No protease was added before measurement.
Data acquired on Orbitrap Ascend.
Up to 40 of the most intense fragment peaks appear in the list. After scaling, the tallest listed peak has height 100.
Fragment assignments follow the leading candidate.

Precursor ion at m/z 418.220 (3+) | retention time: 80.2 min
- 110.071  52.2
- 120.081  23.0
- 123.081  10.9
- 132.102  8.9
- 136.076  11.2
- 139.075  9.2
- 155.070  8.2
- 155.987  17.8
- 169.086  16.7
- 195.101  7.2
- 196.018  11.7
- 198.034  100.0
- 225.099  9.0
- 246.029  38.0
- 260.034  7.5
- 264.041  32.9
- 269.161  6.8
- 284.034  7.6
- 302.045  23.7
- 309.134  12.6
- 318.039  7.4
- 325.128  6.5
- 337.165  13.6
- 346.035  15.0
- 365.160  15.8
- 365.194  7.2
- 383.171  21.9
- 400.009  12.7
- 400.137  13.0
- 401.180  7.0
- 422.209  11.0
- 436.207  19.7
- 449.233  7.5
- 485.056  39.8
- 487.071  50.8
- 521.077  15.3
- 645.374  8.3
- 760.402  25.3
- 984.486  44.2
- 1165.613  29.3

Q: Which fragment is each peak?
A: 110.071 (imm(H)), 120.081 (imm(F)), 132.102 (y1), 225.099 (b2), 269.161 (y2), 436.207 (b7(2+)), 984.486 (b8), 1165.613 (y9)

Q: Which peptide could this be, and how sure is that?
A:
  SHDDRFLLHL (98%)

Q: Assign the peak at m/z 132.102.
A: m/z 132.102, ion y1, the last residue (L), charge 1+.

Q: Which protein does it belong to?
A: NEDD4-binding protein 1 (N4BP1, O75113), residues 702 to 711.